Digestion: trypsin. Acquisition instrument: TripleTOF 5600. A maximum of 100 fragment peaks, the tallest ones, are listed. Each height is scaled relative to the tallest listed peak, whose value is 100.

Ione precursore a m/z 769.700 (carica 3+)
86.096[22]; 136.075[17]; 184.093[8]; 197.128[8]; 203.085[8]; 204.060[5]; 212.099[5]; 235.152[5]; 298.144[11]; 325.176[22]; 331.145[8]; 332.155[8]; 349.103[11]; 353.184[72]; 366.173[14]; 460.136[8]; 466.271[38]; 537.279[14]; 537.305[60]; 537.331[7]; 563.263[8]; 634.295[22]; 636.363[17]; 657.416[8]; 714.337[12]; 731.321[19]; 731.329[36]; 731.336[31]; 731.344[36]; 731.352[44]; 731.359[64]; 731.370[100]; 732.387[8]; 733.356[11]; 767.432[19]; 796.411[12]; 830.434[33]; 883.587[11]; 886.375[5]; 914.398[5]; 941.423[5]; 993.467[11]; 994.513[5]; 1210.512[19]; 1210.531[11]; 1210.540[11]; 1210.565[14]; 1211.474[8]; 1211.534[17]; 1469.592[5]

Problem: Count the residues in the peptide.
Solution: 21 residues long.

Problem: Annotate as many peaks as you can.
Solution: 563.26 y4; 634.30 y5 +A; 731.35 y6 +P; 366.17 y6²⁺; 830.43 y7 +V; 993.47 y8 +Y; 1210.53 y10 +GC(cam); 353.18 b4; 466.27 b5 +L; 537.31 b6 +A; 636.36 b7 +V; 714.34 y6-NH3; 212.10 a3; 197.13 int. VP; 203.09 int. MA; 331.15 int. MAQ; 349.10 int. MGC(cam); 86.10 immonium L/I; 136.08 immonium Y

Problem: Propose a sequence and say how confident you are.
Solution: (pyro)-QAGLLAVMAQMGC(cam)YVPAEVC(cam)R
Match confidence: very strong

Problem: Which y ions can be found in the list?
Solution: y4, y5, y6, y7, y8 and y10.